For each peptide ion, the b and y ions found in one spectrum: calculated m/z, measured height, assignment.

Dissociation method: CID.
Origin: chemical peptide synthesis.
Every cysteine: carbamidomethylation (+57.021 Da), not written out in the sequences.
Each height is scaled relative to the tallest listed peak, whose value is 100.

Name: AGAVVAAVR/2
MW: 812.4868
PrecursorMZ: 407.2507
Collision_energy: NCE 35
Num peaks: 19
129.066 4 b2+
175.119 9 y1+
200.103 14 b3+
258.169 3 y5++
274.187 12 y2+
299.171 47 b4+
307.703 2 y6++
343.221 6 y7++
345.224 23 y3+
371.732 6 y8++
398.240 70 b5+
416.262 61 y4+
469.277 19 b6+
515.330 100 y5+
540.314 12 b7+
614.398 15 y6+
639.382 6 b8+
685.436 4 y7+
742.457 1 y8+

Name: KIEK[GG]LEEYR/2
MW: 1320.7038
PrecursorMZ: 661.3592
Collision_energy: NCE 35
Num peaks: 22
242.186 6 b2+
298.637 3 y4++
338.182 100 y2+
355.179 3 y5++
363.729 3 b5++
371.229 12 b3+
428.250 2 b6++
467.225 43 y3+
476.248 1 y6++
540.770 20 y7++
574.303 6 b8++
596.267 51 y4+
597.312 77 y8++
613.367 29 b4+
709.352 37 y5+
726.451 19 b5+
855.493 18 b6+
951.489 61 y6+
984.536 54 b7+
1080.532 83 y7+
1147.599 14 b8+
1193.616 54 y8+

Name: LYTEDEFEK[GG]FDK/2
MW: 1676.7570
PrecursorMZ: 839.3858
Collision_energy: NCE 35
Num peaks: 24
262.140 2 y2+
277.155 8 b2+
378.202 7 b3+
409.208 17 y3+
507.245 2 b4+
586.267 6 y8++
622.272 8 b5+
650.788 3 y9++
651.346 29 y4+
701.312 100 y10++
751.314 4 b6+
766.333 3 b11++
780.389 28 y5+
782.844 33 y11++
898.383 4 b7+
927.457 35 y6+
1027.426 7 b8+
1056.500 28 y7+
1171.527 46 y8+
1269.563 17 b9+
1300.569 22 y9+
1401.617 35 y10+
1416.632 10 b10+
1531.659 11 b11+

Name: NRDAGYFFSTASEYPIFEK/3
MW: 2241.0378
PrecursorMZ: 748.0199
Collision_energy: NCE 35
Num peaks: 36
276.155 3 y2+
423.224 14 y3+
463.237 2 y7++
486.222 7 b8++
514.237 1 b5+
529.738 7 b9++
536.308 3 y4+
542.271 4 y9++
580.262 6 b10++
592.795 8 y10++
615.781 28 b11++
633.361 59 y5+
636.311 7 y11++
659.297 23 b12++
677.300 6 b6+
709.846 16 y12++
723.818 98 b13++
783.380 2 y13++
796.424 100 y6+
805.350 61 b14++
824.369 11 b7+
853.876 5 b15++
893.422 2 y15++
910.418 34 b16++
925.467 23 y7+
971.437 7 b8+
983.952 30 b17++
986.454 2 y17++
1012.499 56 y8+
1048.473 35 b18++
1058.469 5 b9+
1083.536 12 y9+
1159.517 3 b10+
1184.583 2 y10+
1230.554 2 b11+
1271.615 2 y11+

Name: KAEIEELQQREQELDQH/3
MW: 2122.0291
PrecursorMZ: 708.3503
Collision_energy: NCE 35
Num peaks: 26
221.637 2 b4++
284.135 5 y2+
329.182 1 b3+
399.162 2 y3+
442.266 2 b4+
512.246 3 y4+
571.309 2 b5+
613.330 2 b10++
641.289 2 y5+
655.808 1 y10++
677.852 2 b11++
700.351 1 b6+
712.350 3 y11++
741.881 5 b12++
769.348 1 y6+
776.871 4 y12++
806.402 11 b13++
813.435 2 b7+
841.392 13 y13++
862.944 9 b14++
898.390 16 y7+
920.458 100 b15++
941.494 2 b8+
962.456 23 y15++
984.487 39 b16++
997.974 49 y16++

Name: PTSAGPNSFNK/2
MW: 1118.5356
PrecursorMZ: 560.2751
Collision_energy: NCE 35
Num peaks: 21
199.108 17 b2+
261.156 5 y2+
286.140 6 b3+
353.680 5 y6++
357.177 13 b4+
382.190 2 y7++
408.224 5 y3+
414.198 5 b5+
461.225 2 y9++
495.256 11 y4+
511.749 7 y10++
609.299 2 y5+
625.294 3 b7+
706.352 38 y6+
712.326 2 b8+
763.373 68 y7+
834.410 25 y8+
859.394 3 b9+
921.442 100 y9+
973.437 5 b10+
1022.490 20 y10+

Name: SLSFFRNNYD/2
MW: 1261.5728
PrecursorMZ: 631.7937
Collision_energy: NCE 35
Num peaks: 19
201.123 5 b2+
288.155 4 b3+
297.108 11 y2+
411.151 2 y3+
435.224 2 b4+
483.743 5 b8++
488.220 3 y7++
525.194 7 y4+
531.736 22 y8++
565.275 100 b9++
582.292 6 b5+
588.278 5 y9++
681.295 15 y5+
738.393 9 b6+
828.363 23 y6+
852.436 4 b7+
966.479 19 b8+
975.432 13 y7+
1062.464 30 y8+

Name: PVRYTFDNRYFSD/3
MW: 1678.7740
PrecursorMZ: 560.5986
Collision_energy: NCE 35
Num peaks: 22
221.077 8 y2+
309.174 2 b5++
353.230 1 b3+
368.145 2 y3+
382.708 5 b6++
440.222 10 b7++
458.693 3 y7++
497.243 2 b8++
516.293 46 b4+
531.209 5 y4+
532.228 18 y8++
575.294 11 b9++
617.341 4 b5+
656.825 26 b10++
687.310 2 y5+
730.359 100 b11++
742.334 9 y11++
773.875 71 b12++
791.868 4 y12++
801.353 8 y6+
879.436 6 b7+
916.380 6 y7+

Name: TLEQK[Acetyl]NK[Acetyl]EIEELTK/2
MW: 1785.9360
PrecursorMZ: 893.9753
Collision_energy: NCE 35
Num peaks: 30
344.182 4 b3+
361.245 20 y3+
472.240 9 b4+
490.287 32 y4+
584.814 2 b9++
619.330 66 y5+
642.346 21 b5+
649.335 5 b10++
658.359 11 y10++
713.857 41 b11++
722.388 67 y11++
732.414 42 y6+
756.389 12 b6+
770.399 6 b12++
786.909 50 y12++
820.923 10 b13++
843.451 18 y13++
861.456 66 y7+
926.494 17 b7+
1031.562 39 y8+
1055.537 15 b8+
1145.605 100 y9+
1168.621 30 b9+
1297.663 19 b10+
1315.710 43 y10+
1426.706 24 b11+
1443.769 15 y11+
1539.790 17 b12+
1572.812 6 y12+
1640.838 5 b13+

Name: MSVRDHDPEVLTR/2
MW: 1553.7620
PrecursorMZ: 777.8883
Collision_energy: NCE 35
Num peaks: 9
474.249 1 b4+
488.319 7 y4+
589.276 8 b5+
714.414 100 y6+
726.335 2 b6+
841.362 75 b7+
966.500 6 y8+
1067.458 3 b9+
1081.527 2 y9+